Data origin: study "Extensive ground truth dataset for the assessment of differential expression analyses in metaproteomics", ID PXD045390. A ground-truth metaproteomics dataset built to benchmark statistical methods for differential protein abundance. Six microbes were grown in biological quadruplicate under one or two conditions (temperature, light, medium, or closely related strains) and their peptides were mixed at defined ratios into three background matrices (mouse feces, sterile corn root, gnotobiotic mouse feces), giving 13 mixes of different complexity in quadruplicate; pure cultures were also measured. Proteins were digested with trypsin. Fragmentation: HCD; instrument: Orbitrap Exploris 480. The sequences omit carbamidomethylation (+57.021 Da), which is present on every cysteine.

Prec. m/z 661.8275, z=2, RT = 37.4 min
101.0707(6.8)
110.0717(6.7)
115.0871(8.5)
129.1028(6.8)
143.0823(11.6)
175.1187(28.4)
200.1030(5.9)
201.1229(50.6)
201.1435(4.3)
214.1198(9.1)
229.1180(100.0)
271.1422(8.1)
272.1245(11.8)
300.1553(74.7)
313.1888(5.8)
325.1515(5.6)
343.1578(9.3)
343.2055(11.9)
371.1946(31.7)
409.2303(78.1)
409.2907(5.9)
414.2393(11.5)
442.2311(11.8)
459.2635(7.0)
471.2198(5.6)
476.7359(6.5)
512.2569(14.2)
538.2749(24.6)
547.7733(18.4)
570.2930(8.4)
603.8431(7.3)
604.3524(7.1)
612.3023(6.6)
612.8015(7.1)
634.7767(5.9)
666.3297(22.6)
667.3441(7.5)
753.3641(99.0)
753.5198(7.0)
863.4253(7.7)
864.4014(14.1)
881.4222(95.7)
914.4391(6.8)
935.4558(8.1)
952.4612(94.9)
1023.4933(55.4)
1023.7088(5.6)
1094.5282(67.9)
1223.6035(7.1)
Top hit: VEAAAQSQEPHR
Certainty: 99%
Mods: none
Chemical formula: C54H87N19O20
Theoretical neutral mass: 1321.6375 Da
Mass error: +2.2 ppm
Explained intensity: 88%
Backbone bonds with an ion: 10 of 11
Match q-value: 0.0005
Specificity: one end was not made by the enzyme
Identified fragments:
- 101.0707: imm(Q)
- 110.0717: imm(H)
- 115.0871: int AA-28
- 143.0823: int AA
- 175.1187: y1
- 200.1030: int AQ
- 201.1229: a2
- 214.1198: int AAA
- 229.1180: b2
- 271.1422: int AAQ
- 272.1245: int EAA
- 300.1553: b3
- 371.1946: b4
- 409.2303: y3
- 442.2311: b5
- 476.7359: y8^2+
- 512.2569: y9^2+
- 538.2749: y4
- 547.7733: y10^2+
- 570.2930: b6
- 612.3023: y11^2+
- 612.8015: y11^2+ M+1
- 666.3297: y5
- 753.3641: y6
- 863.4253: y7-18
- 864.4014: y7-17
- 881.4222: y7
- 914.4391: b9
- 952.4612: y8
- 1023.4933: y9
- 1094.5282: y10